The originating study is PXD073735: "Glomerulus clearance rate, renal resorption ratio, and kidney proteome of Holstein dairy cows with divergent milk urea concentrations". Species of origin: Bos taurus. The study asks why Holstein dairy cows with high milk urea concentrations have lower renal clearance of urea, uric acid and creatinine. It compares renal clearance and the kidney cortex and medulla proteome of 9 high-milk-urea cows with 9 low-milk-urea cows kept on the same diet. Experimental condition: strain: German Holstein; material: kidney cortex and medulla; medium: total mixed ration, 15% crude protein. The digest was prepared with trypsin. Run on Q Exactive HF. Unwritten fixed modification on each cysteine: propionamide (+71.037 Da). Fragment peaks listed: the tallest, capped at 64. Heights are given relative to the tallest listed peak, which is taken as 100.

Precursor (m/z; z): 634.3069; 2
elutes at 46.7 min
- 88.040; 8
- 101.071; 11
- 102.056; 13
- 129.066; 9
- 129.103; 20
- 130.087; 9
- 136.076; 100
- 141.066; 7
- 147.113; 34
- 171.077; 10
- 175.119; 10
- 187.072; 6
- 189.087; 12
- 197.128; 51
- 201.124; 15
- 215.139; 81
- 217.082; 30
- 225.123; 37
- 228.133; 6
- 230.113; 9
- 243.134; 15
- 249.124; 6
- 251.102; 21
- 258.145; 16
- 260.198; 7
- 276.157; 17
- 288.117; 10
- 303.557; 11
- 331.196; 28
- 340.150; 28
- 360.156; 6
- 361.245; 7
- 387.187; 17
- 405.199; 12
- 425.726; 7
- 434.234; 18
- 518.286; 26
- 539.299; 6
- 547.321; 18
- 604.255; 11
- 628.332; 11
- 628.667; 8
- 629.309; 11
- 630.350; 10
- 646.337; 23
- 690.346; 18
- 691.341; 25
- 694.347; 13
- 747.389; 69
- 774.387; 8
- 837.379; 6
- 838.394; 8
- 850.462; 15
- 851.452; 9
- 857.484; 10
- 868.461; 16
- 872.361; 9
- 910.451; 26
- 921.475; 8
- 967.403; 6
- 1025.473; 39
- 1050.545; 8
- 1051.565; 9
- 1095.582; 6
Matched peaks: immonium Y 136.076, a2 215.139, y6 747.389, y8 1025.473, b2-H2O 225.123, y1 147.113, b3-H2O 340.150, y4 518.286, y7 910.451, y5 646.337, y1-H2O 129.103, y2 276.157, y3-H2O 387.187, y2-H2O 258.145, b2 243.134, a1 102.056, y3 405.199, immonium Q 101.071, y5-NH3 629.309, b5-H2O 604.255, y5-H2O 628.332, y1-NH3 130.087, int. TQ 230.113, immonium D 88.040
Call: ELDYTQLEEK, 99%
Molecular formula: C55H86N12O22 | Precursor error: +1.0 ppm | Backbone bonds with an ion: 8 of 9 | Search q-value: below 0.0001 | Observed mass: 1266.599 Da | Order not fixed by the main ion series: E1-L2